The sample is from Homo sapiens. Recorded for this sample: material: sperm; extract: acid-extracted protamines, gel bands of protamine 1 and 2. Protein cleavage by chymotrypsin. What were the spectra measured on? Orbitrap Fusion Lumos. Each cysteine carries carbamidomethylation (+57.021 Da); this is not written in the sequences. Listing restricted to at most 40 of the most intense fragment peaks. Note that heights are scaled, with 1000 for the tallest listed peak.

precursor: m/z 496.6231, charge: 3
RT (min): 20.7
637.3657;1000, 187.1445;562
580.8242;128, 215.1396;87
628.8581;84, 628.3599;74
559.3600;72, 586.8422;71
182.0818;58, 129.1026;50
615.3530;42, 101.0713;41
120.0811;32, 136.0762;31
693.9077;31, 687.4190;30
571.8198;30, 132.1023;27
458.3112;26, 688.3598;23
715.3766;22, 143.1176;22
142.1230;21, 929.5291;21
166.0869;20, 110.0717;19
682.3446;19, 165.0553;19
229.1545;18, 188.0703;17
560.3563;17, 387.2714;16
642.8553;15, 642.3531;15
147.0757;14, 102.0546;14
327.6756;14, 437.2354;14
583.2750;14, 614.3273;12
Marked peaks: 132.1023 = y1 +L | 387.2714 = y3 +VR | 458.3112 = y4 +A | 559.3600 = y5 +T | 687.4190 = y6 +Q | 586.8422 = y10(2+) | 637.3657 = y11(2+) +T | 693.9077 = y12(2+) +I | 215.1396 = b2 +TI | 688.3598 = b6 | 628.3599 = y11-H2O(2+) | 628.8581 = y11-NH3(2+) | 187.1445 = a2 | 101.0713 = imm(Q) | 102.0546 = imm(E)
Rank 1: TITSREIQTAVRL
Probability: 0.99
Calculated mass: 1486.8467 Da | Error: +0.5 ppm | Explained intensity: 76% | Cleavages seen: 9 of 12 | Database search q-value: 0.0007 | Order taken from the database: S4-E6, V11-R12